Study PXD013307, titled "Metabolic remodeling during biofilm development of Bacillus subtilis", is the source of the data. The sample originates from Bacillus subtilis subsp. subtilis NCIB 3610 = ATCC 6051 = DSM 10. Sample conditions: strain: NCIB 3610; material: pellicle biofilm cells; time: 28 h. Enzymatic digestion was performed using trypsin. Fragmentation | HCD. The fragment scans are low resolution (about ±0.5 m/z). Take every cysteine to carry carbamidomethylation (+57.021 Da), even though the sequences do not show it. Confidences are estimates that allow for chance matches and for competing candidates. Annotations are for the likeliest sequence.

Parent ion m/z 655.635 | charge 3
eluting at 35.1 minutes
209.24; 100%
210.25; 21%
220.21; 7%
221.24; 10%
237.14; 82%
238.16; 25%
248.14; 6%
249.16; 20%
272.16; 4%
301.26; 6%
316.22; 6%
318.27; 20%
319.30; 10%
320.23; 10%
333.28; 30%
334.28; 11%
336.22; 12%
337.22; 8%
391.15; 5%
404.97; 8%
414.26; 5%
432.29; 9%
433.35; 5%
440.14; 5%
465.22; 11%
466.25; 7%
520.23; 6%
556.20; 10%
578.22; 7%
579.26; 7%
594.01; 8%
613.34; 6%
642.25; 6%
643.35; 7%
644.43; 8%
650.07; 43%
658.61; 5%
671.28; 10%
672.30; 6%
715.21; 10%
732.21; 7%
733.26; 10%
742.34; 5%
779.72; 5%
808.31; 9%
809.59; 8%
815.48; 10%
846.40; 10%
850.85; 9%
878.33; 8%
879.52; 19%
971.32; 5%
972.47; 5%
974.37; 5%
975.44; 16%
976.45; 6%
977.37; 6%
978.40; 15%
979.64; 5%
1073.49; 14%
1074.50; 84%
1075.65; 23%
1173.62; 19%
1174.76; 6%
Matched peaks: y4 at 556.20, y5 +D at 671.28, y5^2 at 336.22, y6 +H at 808.31, y6^2 at 404.97, y7 +Y at 971.32, y9^2 +SQ at 594.01, y11^2 +LE at 715.21, y14^2 +AAE at 850.85, b11^3 at 432.29, b2-H2O at 248.14, b2-NH3 at 249.16, b9-NH3 at 977.37
Peptide: QHAAELESQYHDFFSR
Confidence in the match: confident, 99%
PTMs: none
Cleavages seen: 7 of 15
Source protein: Uncharacterized protein YisT (yisT, O07939)
Residues: 86-101
Taxon: Bacillus subtilis
Residues whose order the peaks leave open: Q1-H2, A3-E5, L6-E7, S8-Q9, F13-R16